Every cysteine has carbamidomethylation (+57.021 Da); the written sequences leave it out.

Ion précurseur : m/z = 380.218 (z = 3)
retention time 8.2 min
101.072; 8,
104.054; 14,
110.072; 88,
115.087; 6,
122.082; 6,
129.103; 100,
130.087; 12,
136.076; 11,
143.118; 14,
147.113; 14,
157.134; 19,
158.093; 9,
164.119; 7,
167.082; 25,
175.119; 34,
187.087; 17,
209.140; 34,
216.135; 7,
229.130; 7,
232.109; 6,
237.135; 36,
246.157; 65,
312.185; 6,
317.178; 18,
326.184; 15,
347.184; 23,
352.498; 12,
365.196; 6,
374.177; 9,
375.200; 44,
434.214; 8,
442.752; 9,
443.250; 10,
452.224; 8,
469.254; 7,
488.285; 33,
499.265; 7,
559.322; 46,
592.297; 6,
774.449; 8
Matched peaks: 175.119 (y1+ +R) | 246.157 (y2+ +A) | 375.200 (y3+ +E) | 488.285 (y4+ +I) | 559.322 (y5+ +A) | 774.449 (y7+ +SK) | 237.135 (b2+ +HV) | 365.196 (b3+ +Q) | 452.224 (b4+ +S) | 326.184 (b6++ +KA) | 158.093 (y1-NH3+) | 229.130 (y2-NH3+) | 442.752 (y8-H2O++) | 347.184 (b3-H2O+) | 434.214 (b4-H2O+) | 317.178 (b6-H2O++) | 209.140 (a2+) | 216.135 (int. SK) | 101.072 (imm Q) | 110.072 (imm H) | 443.250 (y8-H2O++ M+1)
Likeliest peptide: HVQSKAIEAR
Match confidence: very strong, 99%
Calculated monoisotopic mass: 1137.6255 Da; Explained intensity: 63%; Organism: Homo sapiens; Measured neutral mass: 1137.632 Da; Stretches of unproven order: H1-V2

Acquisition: The sample originates from Homo sapiens. Recorded for this sample: method: Q Exactive, LC-MS/MS. The peptides result from digestion with trypsin. Tandem mass spectra were obtained by HCD.